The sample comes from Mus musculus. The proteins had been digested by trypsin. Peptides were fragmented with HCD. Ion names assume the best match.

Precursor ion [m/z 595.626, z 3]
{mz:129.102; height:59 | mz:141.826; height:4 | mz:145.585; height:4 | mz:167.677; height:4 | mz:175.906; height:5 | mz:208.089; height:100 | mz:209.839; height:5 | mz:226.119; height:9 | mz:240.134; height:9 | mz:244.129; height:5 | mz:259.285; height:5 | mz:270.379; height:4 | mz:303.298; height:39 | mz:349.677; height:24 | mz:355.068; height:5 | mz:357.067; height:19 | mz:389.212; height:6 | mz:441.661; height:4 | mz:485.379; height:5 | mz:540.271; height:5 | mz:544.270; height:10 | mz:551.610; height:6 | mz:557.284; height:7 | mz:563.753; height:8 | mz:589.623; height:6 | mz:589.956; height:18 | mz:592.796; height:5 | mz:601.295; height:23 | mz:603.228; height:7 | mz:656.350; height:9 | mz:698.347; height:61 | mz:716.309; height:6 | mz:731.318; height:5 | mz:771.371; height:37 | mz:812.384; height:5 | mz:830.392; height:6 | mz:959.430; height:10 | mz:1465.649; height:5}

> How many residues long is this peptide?
It contains 15 residues.

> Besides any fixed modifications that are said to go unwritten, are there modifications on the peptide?
No reportable modification.

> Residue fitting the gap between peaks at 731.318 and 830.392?
Peak-to-peak difference 99.074; matches valine (V), residue mass 99.068.

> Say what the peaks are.
389.212 → y3 +NQK
601.295 → y5 +PD
698.347 → y6 +P
349.677 → y6++
656.350 → y11++
771.371 → y13++ +DD
557.284 → y14+++ +K
244.129 → b2 +DK
603.228 → b5 +DDE
731.318 → b6 +K
830.392 → b7 +V
959.430 → b8 +E
544.270 → b9++ +K
592.796 → b10++ +P
129.102 → y1-H2O
226.119 → b2-H2O
812.384 → b7-H2O
589.623 → precursor-H2O+++
589.956 → precursor-NH3+++

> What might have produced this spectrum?
1. DKDDEKVEKPPDNQK (0.99)